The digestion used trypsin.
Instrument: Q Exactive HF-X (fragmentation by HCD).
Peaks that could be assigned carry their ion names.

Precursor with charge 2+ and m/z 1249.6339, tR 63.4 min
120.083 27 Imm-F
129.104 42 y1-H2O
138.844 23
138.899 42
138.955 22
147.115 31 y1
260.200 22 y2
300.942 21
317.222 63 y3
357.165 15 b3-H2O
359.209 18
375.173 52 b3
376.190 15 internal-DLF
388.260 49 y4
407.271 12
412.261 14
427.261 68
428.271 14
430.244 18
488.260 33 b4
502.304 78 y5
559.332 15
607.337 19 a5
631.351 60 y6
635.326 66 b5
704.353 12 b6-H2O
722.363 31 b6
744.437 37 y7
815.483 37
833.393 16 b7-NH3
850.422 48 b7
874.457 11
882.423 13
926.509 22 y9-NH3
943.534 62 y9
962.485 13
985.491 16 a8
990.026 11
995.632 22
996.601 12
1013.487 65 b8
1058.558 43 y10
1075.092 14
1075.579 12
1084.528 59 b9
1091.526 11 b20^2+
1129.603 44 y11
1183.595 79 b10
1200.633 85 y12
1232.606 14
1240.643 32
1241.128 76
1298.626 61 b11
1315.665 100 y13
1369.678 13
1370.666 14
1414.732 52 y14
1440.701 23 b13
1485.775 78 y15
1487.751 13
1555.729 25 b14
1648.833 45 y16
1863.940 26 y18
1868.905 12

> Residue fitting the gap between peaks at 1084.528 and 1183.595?
The difference is 99.067, which corresponds to valine (V), residue mass 99.068.

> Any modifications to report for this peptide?
Nope.

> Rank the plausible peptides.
{"KMDLFSQYAVDAADQALENAGLK": "confident"}

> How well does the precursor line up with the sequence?
With a calculated m/z of 1249.6152, the error comes to +14.9 ppm.

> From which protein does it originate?
3-oxoacyl-[acyl-carrier-protein] synthase 2 (fabF, A0AB35FXD6, Leuconostoc gelidum), residues 68 to 90 (shared; other genes: 1).

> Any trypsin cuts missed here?
1 found, after K1.